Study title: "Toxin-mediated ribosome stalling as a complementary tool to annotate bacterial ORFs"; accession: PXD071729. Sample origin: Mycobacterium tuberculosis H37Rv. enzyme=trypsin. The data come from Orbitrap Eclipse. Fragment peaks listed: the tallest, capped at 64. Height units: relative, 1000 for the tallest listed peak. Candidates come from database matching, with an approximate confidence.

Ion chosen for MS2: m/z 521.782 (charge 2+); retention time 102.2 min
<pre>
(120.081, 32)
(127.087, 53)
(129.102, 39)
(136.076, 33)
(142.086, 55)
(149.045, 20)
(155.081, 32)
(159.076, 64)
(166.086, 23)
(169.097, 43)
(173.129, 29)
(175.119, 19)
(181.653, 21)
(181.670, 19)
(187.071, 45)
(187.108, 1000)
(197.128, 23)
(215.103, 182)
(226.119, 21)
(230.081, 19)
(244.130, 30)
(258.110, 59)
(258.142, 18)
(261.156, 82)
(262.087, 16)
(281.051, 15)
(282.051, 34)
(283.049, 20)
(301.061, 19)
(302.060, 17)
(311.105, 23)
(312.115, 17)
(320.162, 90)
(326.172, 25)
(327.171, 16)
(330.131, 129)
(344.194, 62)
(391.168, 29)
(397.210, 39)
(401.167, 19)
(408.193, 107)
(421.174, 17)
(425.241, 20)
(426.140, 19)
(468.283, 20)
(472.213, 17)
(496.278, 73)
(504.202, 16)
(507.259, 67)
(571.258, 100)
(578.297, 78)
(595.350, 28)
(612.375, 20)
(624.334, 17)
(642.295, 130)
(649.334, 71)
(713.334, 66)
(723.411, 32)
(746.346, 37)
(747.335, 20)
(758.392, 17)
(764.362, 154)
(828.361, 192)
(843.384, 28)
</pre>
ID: VPVEAVQPGF
Probability correct: 75%
Precursor neutral mass: 1041.549 Da
Marked peaks: imm. F (120.081), y1 (166.086), b2 (197.128), y3 (320.162), b4 (425.241), a5 (468.283), b5 (496.278), b6 (595.350), b7 (723.411)